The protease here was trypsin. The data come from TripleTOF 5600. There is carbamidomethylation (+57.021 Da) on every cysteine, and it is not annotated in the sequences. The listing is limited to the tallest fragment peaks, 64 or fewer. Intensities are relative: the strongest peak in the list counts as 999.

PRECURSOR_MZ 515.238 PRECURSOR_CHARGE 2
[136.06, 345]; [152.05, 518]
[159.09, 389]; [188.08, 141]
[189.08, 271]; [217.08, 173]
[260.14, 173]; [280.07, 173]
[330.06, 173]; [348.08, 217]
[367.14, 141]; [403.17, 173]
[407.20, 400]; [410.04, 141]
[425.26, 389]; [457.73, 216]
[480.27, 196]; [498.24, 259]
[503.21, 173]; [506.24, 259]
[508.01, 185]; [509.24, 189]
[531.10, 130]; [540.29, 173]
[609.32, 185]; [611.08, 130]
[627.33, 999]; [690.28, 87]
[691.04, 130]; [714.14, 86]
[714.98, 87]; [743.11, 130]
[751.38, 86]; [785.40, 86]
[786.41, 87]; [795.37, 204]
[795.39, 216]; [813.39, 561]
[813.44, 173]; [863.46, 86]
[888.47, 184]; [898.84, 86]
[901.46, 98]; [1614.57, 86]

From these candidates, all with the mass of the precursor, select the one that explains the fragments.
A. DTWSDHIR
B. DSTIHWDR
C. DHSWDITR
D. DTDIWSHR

Option: A; peptide: DTWSDHIR.

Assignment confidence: 90%
Matched peaks:
y3 425.26
y4 540.29
y5 627.33
y6 813.39
y6 2+ 407.20
y7 2+ 457.73
b2 217.08
b3 403.17
y5-H2O 609.32
y6-H2O 795.39
parent-H2O 2+ 506.24
imm(W) 159.09